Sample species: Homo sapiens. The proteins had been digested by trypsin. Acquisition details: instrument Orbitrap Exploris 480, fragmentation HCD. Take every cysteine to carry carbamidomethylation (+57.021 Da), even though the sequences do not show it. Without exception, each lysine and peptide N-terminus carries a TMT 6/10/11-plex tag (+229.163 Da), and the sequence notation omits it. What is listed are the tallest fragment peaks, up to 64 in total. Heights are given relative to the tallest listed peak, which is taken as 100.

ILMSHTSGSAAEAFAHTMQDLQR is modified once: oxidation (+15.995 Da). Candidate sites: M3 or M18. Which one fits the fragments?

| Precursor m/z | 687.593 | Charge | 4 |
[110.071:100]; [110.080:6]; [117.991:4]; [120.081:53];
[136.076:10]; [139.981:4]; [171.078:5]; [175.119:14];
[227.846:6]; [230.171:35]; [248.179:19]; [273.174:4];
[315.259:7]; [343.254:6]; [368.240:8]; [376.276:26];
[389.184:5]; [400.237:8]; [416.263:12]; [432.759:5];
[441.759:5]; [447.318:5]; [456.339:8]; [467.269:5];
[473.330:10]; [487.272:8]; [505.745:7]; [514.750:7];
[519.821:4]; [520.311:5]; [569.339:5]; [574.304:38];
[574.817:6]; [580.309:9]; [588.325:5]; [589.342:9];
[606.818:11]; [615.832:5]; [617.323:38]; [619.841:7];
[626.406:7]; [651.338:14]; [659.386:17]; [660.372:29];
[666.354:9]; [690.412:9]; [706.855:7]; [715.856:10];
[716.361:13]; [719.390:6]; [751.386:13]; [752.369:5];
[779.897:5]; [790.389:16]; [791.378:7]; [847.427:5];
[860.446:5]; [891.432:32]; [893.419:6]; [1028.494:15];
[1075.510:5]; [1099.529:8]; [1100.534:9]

Putting the modification on M3 matches y(6)+ at 790.389, y(7)+ at 891.432 and y(8)+ at 1028.494; putting it on M18 does not. The site is M3: ILM(ox)SHTSGSAAEAFAHTMQDLQR.

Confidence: 98%
Annotation:
ion	m/z
y(1)+	175.119
y(3)+	416.263
y(6)+	790.389
y(7)+	891.432
y(8)+	1028.494
y(8)++	514.750
y(9)+	1099.529
b(1)+	343.254
b(2)+	456.339
b(4)+	690.412
b(9)++	580.309
b(10)++	615.832
b(11)++	651.338
b(12)++	715.856
b(13)++	751.386
b(15)++	860.446
y(8)-H2O++	505.745
b(4)-CH4SO+	626.406
b(10)-H2O++	606.818
b(12)-H2O++	706.855
b(19)-NH3++	1100.534
a(1)+	315.259
H immonium	110.071
F immonium	120.081
tag ion	230.171
b(12)++ isotope	716.361